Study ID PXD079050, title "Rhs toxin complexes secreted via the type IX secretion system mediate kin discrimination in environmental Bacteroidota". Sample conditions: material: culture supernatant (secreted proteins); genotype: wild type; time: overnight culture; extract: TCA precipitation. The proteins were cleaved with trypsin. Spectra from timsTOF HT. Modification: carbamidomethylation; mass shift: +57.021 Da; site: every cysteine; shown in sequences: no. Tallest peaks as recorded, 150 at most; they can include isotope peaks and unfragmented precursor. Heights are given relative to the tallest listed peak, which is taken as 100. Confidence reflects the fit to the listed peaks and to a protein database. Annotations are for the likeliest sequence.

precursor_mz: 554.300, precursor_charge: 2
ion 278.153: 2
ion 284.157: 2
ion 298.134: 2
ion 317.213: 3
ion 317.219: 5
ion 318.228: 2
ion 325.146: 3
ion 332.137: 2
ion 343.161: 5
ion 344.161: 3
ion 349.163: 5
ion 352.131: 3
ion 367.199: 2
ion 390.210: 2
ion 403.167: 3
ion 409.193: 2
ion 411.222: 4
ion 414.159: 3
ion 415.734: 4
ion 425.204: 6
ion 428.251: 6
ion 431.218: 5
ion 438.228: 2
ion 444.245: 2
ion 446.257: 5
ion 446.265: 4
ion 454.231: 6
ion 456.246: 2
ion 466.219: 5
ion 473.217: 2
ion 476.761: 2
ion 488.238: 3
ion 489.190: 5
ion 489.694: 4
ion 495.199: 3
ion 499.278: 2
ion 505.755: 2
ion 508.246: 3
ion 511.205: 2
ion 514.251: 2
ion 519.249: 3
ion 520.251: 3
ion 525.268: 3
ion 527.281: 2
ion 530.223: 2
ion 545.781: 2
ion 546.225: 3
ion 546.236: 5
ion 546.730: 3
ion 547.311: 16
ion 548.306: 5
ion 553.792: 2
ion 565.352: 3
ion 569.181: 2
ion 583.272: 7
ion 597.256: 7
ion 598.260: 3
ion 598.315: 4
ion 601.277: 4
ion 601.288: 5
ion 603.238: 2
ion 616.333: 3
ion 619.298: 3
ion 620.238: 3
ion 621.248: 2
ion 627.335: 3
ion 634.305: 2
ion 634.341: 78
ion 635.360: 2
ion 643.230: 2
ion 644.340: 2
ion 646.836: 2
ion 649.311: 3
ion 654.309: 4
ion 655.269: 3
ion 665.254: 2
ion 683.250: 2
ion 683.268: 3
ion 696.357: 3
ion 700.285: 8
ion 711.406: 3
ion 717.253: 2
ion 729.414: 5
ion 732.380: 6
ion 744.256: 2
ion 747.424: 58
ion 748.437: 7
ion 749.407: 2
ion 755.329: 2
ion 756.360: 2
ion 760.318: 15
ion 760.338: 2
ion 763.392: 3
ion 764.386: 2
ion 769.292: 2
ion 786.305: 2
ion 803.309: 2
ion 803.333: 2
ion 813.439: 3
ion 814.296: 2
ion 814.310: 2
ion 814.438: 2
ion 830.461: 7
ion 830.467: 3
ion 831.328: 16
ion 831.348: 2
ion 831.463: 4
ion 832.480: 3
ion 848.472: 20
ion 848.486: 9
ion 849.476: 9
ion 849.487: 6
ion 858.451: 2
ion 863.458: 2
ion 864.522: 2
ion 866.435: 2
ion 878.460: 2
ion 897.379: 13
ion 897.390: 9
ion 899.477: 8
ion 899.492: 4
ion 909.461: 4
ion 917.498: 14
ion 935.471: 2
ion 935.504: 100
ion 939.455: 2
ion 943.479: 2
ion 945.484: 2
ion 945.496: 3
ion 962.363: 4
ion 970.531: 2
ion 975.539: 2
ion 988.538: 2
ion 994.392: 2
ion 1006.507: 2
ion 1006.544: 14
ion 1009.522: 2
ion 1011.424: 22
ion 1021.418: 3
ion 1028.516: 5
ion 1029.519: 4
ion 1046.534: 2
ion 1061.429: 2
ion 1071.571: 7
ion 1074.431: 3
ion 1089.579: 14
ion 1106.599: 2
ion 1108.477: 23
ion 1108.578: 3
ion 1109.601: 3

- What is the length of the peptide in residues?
  Peptide length = 11 residues.

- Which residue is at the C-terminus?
  Lysine [K].

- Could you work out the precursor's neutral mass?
  1106.585 Da, calculated as (m/z − 1.00728) × 2.

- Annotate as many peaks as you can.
  935.504,y9
634.341,y6
747.424,y7
848.472,y8
547.311,y5
1006.544,y10
917.498,y9-H2O
849.476,y8 isotope
830.461,y8-H2O
428.251,y4-H2O
343.161,b4-H2O
729.414,y7-H2O
431.218,int LSTE
317.219,y3
415.734,y8-H2O^2+
446.265,y4
616.333,y6-H2O
988.538,y10-H2O
545.781,precursor-NH3^2+
943.479,b10-H2O
456.246,b5-H2O

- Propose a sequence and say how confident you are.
  1) TASTLSTELGK	99%